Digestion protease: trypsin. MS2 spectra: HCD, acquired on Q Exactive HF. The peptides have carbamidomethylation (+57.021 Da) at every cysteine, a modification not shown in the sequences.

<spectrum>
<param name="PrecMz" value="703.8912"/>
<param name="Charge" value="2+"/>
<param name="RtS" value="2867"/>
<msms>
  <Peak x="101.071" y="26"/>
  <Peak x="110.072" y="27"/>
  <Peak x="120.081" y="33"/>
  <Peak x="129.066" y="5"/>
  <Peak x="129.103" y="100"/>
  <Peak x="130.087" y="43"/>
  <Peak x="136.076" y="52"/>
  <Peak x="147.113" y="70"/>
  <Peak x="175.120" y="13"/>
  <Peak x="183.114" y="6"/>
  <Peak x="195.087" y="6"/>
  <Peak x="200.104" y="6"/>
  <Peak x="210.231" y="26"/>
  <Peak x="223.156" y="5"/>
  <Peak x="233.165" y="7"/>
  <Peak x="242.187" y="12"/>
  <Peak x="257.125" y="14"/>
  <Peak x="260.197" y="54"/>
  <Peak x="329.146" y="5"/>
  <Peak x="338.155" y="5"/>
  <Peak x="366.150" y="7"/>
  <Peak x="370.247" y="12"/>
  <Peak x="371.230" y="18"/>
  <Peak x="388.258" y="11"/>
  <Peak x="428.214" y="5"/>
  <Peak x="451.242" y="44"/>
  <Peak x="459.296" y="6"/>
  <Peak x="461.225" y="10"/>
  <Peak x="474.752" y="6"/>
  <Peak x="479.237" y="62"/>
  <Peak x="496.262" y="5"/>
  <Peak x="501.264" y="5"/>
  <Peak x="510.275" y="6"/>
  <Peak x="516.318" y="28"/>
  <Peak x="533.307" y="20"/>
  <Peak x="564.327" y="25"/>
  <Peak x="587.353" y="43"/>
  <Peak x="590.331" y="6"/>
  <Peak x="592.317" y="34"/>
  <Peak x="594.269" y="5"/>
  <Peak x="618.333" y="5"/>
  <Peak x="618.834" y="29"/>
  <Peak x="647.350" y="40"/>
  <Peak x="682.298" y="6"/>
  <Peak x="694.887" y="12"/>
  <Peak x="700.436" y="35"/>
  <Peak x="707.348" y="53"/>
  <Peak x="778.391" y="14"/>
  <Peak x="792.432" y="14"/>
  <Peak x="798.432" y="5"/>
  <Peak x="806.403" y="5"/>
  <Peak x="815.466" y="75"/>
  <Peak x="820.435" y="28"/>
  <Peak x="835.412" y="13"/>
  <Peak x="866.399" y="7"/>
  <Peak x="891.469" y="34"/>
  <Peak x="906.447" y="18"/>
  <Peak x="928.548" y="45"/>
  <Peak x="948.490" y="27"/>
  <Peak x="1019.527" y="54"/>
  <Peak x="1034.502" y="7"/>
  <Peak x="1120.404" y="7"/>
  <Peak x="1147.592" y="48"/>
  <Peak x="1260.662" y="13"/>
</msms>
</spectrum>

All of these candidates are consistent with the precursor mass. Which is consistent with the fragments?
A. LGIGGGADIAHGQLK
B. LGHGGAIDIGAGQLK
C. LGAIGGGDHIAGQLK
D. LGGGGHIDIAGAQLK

Option D.

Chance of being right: 99%
Peaks accounted for:
mz,ion
147.11,y1+
260.20,y2+
388.26,y3+
459.30,y4+
516.32,y5+
587.35,y6+
700.44,y7+
815.47,y8+
928.55,y9+
533.31,y10++
590.33,y12++
618.83,y13++
647.35,y14++
479.24,b6+
592.32,b7+
707.35,b8+
820.44,b9+
891.47,b10+
948.49,b11+
474.75,b11++
1019.53,b12+
510.28,b12++
1147.59,b13+
1260.66,b14+
129.10,y1-H2O+
130.09,y1-NH3+
242.19,y2-H2O+
370.25,y3-H2O+
371.23,y3-NH3+
798.43,y8-NH3+
461.23,b6-H2O+
501.26,b12-H2O++
451.24,a6+
564.33,a7+
792.43,a9+
694.89,prec-H2O++
129.07,internal AG
195.09,internal GH
200.10,internal AQ
257.13,internal GAQ
101.07,Q immonium
110.07,H immonium